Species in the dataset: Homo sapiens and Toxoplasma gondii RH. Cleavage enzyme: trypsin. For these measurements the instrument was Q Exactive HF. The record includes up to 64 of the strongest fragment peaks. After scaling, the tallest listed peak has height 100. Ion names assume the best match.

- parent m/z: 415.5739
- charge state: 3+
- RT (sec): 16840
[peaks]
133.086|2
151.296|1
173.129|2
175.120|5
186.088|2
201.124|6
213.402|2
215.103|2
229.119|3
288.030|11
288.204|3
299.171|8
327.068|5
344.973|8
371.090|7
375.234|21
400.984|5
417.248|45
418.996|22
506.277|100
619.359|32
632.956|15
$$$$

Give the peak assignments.
- 173.129: int. SI-CO
- 175.120: y1
- 186.088: int. GQ
- 201.124: int. SI
- 215.103: b2
- 229.119: int. DI
- 288.204: y2
- 299.171: int. IGQ
- 375.234: y3
- 506.277: y4
- 619.359: y5

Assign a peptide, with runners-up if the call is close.
VDIGQILMSIR, 0.99

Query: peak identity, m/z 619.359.
m/z 619.359 represents y5, namely the last 5 residues (LMSIR), charge 1+.